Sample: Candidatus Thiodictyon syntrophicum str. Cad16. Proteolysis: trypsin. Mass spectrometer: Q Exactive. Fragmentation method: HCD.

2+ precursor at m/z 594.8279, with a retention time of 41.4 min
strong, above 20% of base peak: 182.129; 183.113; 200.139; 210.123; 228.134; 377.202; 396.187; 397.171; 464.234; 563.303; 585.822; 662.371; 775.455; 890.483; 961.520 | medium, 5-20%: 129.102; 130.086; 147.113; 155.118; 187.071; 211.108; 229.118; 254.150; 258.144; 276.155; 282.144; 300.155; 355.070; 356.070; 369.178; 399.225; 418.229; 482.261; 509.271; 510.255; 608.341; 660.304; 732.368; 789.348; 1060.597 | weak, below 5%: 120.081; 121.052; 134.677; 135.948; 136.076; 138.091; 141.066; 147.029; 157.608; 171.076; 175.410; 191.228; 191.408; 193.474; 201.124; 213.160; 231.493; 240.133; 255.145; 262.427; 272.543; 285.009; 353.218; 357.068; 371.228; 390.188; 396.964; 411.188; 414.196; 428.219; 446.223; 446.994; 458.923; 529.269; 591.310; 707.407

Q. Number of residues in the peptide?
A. Residue count: 11.

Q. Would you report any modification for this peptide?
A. No.

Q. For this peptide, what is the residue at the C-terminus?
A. Lysine, symbol K.

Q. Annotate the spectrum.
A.
961.520,y9
585.822,p-H2O^2+
563.303,y5
200.139,a2
662.371,y6
464.234,y4
397.171,b4-NH3
228.134,b2
890.483,y8
775.455,y7
396.187,b4-H2O
210.123,b2-H2O
377.202,y3
608.341,b6-H2O
300.155,ADL internal
510.255,b5-NH3
509.271,b5-H2O
187.071,AD internal
147.113,y1
129.102,y1-H2O
211.108,b2-NH3
258.144,y2-H2O
282.144,b3-NH3
276.155,y2
399.225,VADL internal
229.118,DL internal
130.086,y1-NH3
707.407,b7-H2O
446.223,y4-H2O
201.124,DL-CO internal
414.196,b4
213.160,LV internal

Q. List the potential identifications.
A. QVADLVVSTEK (confidence 99%)